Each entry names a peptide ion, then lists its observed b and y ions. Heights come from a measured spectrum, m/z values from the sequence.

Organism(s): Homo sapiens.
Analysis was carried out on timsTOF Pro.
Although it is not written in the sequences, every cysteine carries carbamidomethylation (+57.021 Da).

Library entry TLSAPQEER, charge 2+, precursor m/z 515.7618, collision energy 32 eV
304.162 73 y_2
561.263 30 y_4
658.315 70 y_5
729.353 28 y_6
816.385 100 y_7

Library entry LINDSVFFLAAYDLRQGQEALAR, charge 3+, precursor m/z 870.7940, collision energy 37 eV
456.245 56 b_4
543.277 38 b_5
571.325 75 y_10++
628.839 55 y_11++
781.408 6 y_14++
789.414 43 b_7
837.950 82 y_15++
872.458 66 y_8
911.484 34 y_16++
985.018 100 y_17++
1034.552 51 y_18++
1135.582 49 y_20++
1192.603 61 y_21++

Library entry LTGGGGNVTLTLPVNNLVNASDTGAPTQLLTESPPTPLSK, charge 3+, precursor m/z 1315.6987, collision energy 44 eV
234.145 56 y_2
444.282 27 y_4
642.382 80 y_6
656.336 41 b_8
739.435 100 y_7
804.946 51 y_15++
826.467 47 y_8
870.468 56 b_10
955.509 10 y_9
971.516 96 b_11
1056.557 90 y_10
1084.600 88 b_12
1169.641 73 y_11
1333.188 70 y_26++
1410.784 9 y_13
1431.248 74 y_28++
1508.807 22 b_16

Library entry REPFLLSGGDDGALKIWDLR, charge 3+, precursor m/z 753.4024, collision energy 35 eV
288.203 66 y_2
472.290 80 y_7++
536.319 100 y_9++
593.833 77 y_10++
643.356 81 b_5
651.346 75 y_11++
702.393 68 y_5
756.440 41 b_6
830.488 60 y_6
835.449 98 b_16++
900.494 77 b_8
986.002 59 b_18++
987.028 37 y_18++
1042.544 8 b_19++
1428.712 48 b_14

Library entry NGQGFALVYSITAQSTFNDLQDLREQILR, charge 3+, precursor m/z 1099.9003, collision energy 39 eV
300.130 32 b_3
504.220 43 b_5
575.257 14 b_6
658.388 28 y_5
688.341 65 b_7
787.410 25 b_8
830.444 26 y_13++
988.513 56 y_16++
1074.556 100 y_18++
1131.098 43 y_19++
1174.614 64 y_20++
1256.146 65 y_21++
1362.222 46 y_23++
1397.740 56 y_24++
1398.770 39 y_11
1471.275 61 y_25++

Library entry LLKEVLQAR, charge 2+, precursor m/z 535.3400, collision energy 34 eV
487.299 44 y_4
583.381 25 b_5
586.367 57 y_5
715.410 48 y_6
843.505 52 y_7
956.589 100 y_8

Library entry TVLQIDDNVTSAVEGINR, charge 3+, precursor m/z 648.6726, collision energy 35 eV
344.193 66 y_6++
442.266 100 b_4
459.267 42 y_4
555.350 48 b_5
588.310 74 y_5
670.377 11 b_6
687.378 49 y_6
758.416 28 y_7
785.404 30 b_7
845.448 48 y_8
899.447 32 b_8
946.495 49 y_9
998.515 38 b_9
1045.564 27 y_10
1099.563 37 b_10

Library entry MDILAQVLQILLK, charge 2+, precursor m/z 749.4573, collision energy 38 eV
473.243 46 b_4
486.365 64 y_4
544.280 99 b_5
727.508 100 y_6
826.576 75 y_7
954.635 67 y_8
1025.672 60 y_9

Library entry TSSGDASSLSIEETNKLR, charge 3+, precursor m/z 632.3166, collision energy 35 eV
288.203 100 y_2
530.341 45 y_4
601.841 71 y_10++
606.237 40 b_7
631.389 36 y_5
645.357 40 y_11++
688.873 78 y_12++
724.391 35 y_13++
760.431 29 y_6
781.905 49 y_14++
806.353 49 b_9
810.415 49 y_15++
853.931 63 y_16++
889.474 89 y_7
1002.558 42 y_8
1089.590 22 y_9
1202.674 8 y_10
1289.706 41 y_11
1376.738 50 y_12

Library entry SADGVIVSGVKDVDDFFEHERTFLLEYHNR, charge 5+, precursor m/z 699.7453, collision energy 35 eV
543.277 46 b_6
589.284 79 y_4
642.346 30 b_7
718.327 95 y_5
739.381 86 y_11++
807.910 18 y_12++
831.411 30 y_6
945.966 100 y_14++
1019.500 58 y_15++
1077.014 62 y_16++
1134.527 50 y_17++

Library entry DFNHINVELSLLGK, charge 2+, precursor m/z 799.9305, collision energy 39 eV
204.134 39 y_2
317.218 100 y_3
377.146 13 b_3
430.302 37 y_4
514.204 97 b_4
517.334 24 y_5
627.289 72 b_5
630.419 35 y_6
741.331 61 b_6
759.461 51 y_7
840.400 52 b_7
858.529 60 y_8
969.442 36 b_8
972.572 95 y_9
1082.526 29 b_9
1085.656 34 y_10
1169.559 28 b_10
1222.715 23 y_11
1282.643 12 b_11
1336.758 13 y_12
1395.727 53 b_12
1452.748 33 b_13

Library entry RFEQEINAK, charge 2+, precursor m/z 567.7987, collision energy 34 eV
218.150 17 y_2
304.177 49 b_2
332.193 53 y_3
433.219 49 b_3
445.277 45 y_4
561.278 29 b_4
574.320 54 y_5
690.321 42 b_5
702.378 40 y_6
803.405 100 b_6
917.448 29 b_7
988.485 50 b_8

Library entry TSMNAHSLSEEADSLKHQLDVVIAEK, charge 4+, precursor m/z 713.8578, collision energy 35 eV
276.155 89 y_2
347.193 66 y_3
460.277 68 y_4
576.325 83 y_10++
640.372 45 y_11++
658.413 74 y_6
773.440 71 y_7
797.944 100 y_14++
833.462 91 y_15++
842.383 61 b_8
886.524 20 y_8
919.921 81 b_17++
929.415 32 b_9
962.505 44 y_17++
1014.583 59 y_9
1040.492 32 b_19++
1106.079 54 y_20++
1151.642 11 y_10
1187.500 42 b_11